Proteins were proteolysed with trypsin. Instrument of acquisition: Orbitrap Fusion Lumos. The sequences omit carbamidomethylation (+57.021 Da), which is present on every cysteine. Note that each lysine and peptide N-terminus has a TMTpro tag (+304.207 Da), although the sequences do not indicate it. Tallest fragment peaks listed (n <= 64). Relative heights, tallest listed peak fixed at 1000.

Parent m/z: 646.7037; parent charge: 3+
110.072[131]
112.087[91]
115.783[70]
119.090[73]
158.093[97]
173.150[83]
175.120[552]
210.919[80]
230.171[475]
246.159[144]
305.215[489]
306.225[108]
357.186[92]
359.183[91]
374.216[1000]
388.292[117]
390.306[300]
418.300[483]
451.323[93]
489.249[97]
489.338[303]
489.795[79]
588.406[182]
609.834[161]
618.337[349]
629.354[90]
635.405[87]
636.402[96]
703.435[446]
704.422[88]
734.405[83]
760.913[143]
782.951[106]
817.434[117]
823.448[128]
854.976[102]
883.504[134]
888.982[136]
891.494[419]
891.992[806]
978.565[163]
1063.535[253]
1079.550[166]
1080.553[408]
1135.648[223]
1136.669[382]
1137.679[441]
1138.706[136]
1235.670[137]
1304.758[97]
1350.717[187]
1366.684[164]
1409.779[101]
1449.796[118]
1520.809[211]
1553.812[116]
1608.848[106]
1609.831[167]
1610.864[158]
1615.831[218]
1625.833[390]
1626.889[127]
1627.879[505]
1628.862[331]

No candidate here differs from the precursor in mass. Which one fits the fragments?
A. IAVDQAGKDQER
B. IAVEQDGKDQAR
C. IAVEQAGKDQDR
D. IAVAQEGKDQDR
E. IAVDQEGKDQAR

Selected: E, IAVDQEGKDQAR. b and y ions that find a matching peak: 10 for A, 13 for B, 8 for C, 8 for D and 16 for E.

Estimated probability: 0.99
Peaks accounted for: 374.22 (y3), 175.12 (y1), 305.22 (tag ion), 418.30 (b1), 703.44 (b4), 618.34 (y8^2+), 489.34 (b2), 390.31 (a1), 1520.81 (y11), 1350.72 (y9), 588.41 (b3), 978.57 (y6), 609.83 (y8-NH3^2+), 246.16 (y2), 760.91 (y11^2+), 1235.67 (y8), 782.95 (b9^2+), 158.09 (y1-NH3), 489.25 (y4), 357.19 (y3-NH3), 112.09 (imm. R-NH3), 734.41 (internal-EGKD), 489.80 (y6^2+)